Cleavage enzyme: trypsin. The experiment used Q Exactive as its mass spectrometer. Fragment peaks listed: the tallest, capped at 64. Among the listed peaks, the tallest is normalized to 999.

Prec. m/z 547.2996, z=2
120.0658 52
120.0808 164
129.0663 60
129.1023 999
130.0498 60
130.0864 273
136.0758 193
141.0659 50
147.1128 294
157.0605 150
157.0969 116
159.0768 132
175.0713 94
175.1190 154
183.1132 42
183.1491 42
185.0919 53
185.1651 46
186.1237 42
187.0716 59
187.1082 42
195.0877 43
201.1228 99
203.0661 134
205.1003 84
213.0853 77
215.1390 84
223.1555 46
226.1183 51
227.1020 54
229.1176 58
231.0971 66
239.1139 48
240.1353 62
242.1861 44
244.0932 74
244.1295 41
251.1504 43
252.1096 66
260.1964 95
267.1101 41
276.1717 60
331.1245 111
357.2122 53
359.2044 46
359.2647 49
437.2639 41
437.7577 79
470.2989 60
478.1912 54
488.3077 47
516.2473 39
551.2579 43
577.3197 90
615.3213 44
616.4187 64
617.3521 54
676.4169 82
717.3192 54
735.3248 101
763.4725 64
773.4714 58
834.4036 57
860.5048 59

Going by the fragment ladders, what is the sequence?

The precursor, m/z 547.2996 with charge state 2+, has neutral mass 1092.585 Da.

y series, reading in from the C-terminus, initial value water plus a proton (19.018):
y1 147.1128: +128.0950 = K
y2 260.1964: +113.0836 = L/I
y3 359.2647: +99.0683 = V
y4 488.3077: +129.0430 = E
y6 763.4725: +275.1648 = a gap that fits F + K (order open)
Subtracting the last y ion from MH+: 330.12 = an unread stretch

b ladder, starting at 1.007 for a proton, read from the N-terminus:
b2 203.0661: +202.0588 = a gap that fits A + M, or C + V, or D + S (order open)
b3 331.1245: +128.0584 = Q
b4 478.1912: +147.0667 = F
b6 735.3248: +257.1336 = a gap that fits A + W, or E + K, or R + T (order open)
b7 834.4036: +99.0788 = V
Going from the last b ion to the whole peptide (MH+ minus water): 241.18 = a gap that fits K + L/I (order open)

From b 478.1912, y 488.3077 and the neutral mass: 128.10 = K

Result: <202.0588>QFKEVLK, incomplete where a mass is shown. Any L could be I.

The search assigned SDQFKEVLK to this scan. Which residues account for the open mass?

SD weighs 202.059, for the gap of 202.0588.
Calculated mass 1092.582 Da; observed 1092.585 Da.

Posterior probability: 99%
Peak annotations:
| m/z | ion |
|---|---|
| 129.1023 | y1-H2O |
| 147.1128 | y1 |
| 130.0864 | y1-NH3 |
| 120.0808 | immonium F |
| 203.0661 | b2 |
| 331.1245 | b3 |
| 735.3248 | b6 |
| 260.1964 | y2 |
| 175.0713 | a2 |
| 437.7577 | y7-NH3++ |
| 763.4725 | y6 |
| 470.2989 | y4-H2O |
| 834.4036 | b7 |
| 717.3192 | b6-H2O |
| 478.1912 | b4 |
| 357.2122 | int KEV |
| 359.2647 | y3 |
| 488.3077 | y4 |
| 242.1861 | y2-H2O |
| 437.2639 | y7-H2O++ |